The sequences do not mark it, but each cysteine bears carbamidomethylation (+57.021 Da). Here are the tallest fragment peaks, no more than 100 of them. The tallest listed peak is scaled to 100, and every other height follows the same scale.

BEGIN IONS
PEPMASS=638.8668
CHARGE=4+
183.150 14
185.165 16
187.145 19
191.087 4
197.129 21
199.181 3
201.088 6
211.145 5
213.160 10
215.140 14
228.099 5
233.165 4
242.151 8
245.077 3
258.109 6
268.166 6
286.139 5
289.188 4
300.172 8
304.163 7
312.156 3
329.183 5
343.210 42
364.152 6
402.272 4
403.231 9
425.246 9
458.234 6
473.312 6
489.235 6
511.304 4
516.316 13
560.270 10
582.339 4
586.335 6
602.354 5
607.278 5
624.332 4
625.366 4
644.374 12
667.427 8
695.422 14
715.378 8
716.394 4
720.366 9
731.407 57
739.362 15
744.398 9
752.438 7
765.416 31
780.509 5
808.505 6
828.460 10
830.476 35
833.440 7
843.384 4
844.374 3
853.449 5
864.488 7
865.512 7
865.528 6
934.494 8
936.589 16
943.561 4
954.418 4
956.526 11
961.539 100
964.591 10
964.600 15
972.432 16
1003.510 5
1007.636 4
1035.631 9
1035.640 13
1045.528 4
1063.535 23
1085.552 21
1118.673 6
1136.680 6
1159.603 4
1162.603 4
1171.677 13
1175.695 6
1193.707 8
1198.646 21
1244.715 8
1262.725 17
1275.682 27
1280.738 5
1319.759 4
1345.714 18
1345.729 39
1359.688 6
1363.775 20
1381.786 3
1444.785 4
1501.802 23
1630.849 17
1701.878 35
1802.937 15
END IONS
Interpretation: RKPEALLGVATGSTPLPVYEALAAK
Estimated probability: 99%
PTMs: none | Theoretical neutral mass: 2551.4374 Da | Source protein: Glucosamine-6-phosphate deaminase (nagB, A0ABY3YYK0) | Organism: Streptomyces rimosus | Observed mass: 2551.438 Da | Order not fixed by the main ion series: R1-E4, P15-L16, A23-K25
Ion assignments: 289.188 y3, 402.272 y4, 473.312 y5, 602.354 y6, 765.416 y7, 864.488 y8, 961.539 y9, 1171.677 y11, 586.335 y11^2, 511.304 b4, 582.339 b5, 695.422 b6, 808.505 b7, 865.528 b8, 964.591 b9, 1035.631 b10, 1136.680 b11, 1193.707 b12, 1280.738 b13, 1381.786 b14, 1118.673 b11-H2O, 1175.695 b12-H2O, 1262.725 b13-H2O, 1363.775 b14-H2O, 731.407 b15-NH3^2, 667.427 a6, 780.509 a7, 1007.636 a10, 286.139 internal STP, 329.183 internal GVAT, 364.152 internal YEA, 489.235 internal PVYE, 560.270 internal PVYEA

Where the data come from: The origin of the sample is Streptomyces rimosus subsp. rimosus. Sample conditions: material: cells. Cleavage enzyme: trypsin. Run on Q Exactive HF. Multiply charged fragments may be listed at their singly charged m/z, since the data were charge-deconvoluted.